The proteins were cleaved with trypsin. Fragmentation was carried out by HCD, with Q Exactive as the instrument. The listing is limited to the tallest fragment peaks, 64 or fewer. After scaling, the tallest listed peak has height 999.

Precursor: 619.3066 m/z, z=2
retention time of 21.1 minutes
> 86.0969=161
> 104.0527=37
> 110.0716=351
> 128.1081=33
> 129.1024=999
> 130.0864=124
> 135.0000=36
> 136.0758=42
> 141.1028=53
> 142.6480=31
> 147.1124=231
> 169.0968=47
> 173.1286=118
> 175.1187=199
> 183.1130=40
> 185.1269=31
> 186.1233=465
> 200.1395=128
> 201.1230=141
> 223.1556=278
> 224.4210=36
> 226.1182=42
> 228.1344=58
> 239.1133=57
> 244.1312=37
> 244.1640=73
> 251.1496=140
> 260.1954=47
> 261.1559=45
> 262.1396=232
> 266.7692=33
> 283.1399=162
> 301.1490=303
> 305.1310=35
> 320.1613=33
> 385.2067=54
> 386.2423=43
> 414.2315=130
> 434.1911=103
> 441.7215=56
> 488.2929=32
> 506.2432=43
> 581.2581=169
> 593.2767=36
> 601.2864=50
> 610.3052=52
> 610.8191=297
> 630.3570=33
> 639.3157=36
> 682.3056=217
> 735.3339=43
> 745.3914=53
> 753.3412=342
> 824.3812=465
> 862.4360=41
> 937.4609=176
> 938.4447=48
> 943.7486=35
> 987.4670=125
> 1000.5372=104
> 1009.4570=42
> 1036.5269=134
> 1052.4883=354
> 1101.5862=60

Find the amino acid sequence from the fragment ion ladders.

Neutral precursor mass: 1236.599 Da, from m/z 619.3066 at charge 2+.

y series from the C-terminal end, starting value H2O + H+ (19.018):
y1 147.1124: +128.0946 = K
y2 262.1396: +115.0272 = D
y4 434.1911: +172.0515 = a gap, perhaps D + G
y5 581.2581: +147.0670 = F
y6 682.3056: +101.0475 = T
y7 753.3412: +71.0356 = A
y8 824.3812: +71.0400 = A
y9 937.4609: +113.0797 = L/I
y10 1052.4883: +115.0274 = D
The gap from the last y ion to the whole peptide (MH+) is 185.12, which corresponds to a gap, perhaps G + K

b series, read from the N-terminus, beginning at a proton (1.007):
b2 186.1233: +185.1160 = a gap, perhaps G + K
b3 301.1490: +115.0257 = D
b4 414.2315: +113.0825 = L/I

Putting the steps together: (185.1160 Da)DLAATF(172.0515 Da)DK. This is not a full sequence. L is written for L/I.

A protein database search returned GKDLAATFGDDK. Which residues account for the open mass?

185.1160: GK, 185.116 by calculation
172.0515: GD, 172.048 by calculation
Calculated mass 1236.599 Da; observed 1236.599 Da.

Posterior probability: 99%
Ion assignments: 147.1124 -> y1 | 262.1396 -> y2 | 434.1911 -> y4 | 581.2581 -> y5 | 682.3056 -> y6 | 753.3412 -> y7 | 824.3812 -> y8 | 937.4609 -> y9 | 1052.4883 -> y10 | 186.1233 -> b2 | 301.1490 -> b3 | 414.2315 -> b4 | 129.1024 -> y1-H2O | 130.0864 -> y1-NH3 | 244.1312 -> y2-H2O | 735.3339 -> y7-H2O | 169.0968 -> b2-NH3 | 283.1399 -> b3-H2O | 386.2423 -> a4 | 610.3052 -> precursor-H2O++ | 185.1269 -> internal-LA | 320.1613 -> internal-ATF | 86.0969 -> imm L/I